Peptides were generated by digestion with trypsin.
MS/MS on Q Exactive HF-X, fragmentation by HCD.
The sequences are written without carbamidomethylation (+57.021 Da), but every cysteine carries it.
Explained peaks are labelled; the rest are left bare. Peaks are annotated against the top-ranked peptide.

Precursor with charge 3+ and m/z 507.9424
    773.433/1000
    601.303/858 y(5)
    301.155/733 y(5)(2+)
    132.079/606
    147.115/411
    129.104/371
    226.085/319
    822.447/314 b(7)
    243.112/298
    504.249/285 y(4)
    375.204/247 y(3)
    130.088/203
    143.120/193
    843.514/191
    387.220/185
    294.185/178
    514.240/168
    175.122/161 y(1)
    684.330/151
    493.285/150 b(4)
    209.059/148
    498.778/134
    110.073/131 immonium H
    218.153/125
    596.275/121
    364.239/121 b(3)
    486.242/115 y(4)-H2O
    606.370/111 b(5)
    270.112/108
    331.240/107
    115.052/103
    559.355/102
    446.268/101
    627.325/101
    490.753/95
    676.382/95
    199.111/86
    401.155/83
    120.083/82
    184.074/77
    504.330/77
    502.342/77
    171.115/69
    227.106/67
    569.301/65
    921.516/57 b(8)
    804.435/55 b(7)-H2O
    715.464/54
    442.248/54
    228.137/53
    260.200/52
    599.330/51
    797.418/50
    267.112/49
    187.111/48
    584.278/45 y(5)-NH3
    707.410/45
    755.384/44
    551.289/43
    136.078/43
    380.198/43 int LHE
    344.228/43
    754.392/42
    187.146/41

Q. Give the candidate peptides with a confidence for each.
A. LLHELTDVPEAER (firm, 99%)